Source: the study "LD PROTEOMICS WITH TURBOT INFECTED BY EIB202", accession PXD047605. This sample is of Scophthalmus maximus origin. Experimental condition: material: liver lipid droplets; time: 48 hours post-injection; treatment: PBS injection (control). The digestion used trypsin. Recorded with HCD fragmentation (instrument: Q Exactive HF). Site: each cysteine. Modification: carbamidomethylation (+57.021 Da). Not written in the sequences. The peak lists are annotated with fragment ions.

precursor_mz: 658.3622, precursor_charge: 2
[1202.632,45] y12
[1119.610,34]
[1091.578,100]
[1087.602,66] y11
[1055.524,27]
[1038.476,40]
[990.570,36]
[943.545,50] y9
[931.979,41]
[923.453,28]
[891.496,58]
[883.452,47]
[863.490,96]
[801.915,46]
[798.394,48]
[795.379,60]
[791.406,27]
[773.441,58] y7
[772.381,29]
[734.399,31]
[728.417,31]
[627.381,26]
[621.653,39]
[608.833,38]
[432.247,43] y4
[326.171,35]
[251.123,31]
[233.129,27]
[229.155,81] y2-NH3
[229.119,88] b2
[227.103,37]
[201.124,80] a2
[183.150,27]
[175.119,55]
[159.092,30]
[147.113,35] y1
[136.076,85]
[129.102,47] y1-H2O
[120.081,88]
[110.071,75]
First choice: LDGSGLEVLEGVK
Conf.: confident
Mods: none | Elemental formula: C57H98N14O21 | Precursor mass error: +5.1 ppm | Share of listed intensity explained: 30% | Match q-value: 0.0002 | Order taken from the database: G3-S4, G5-L6, E7-L9, E10-V12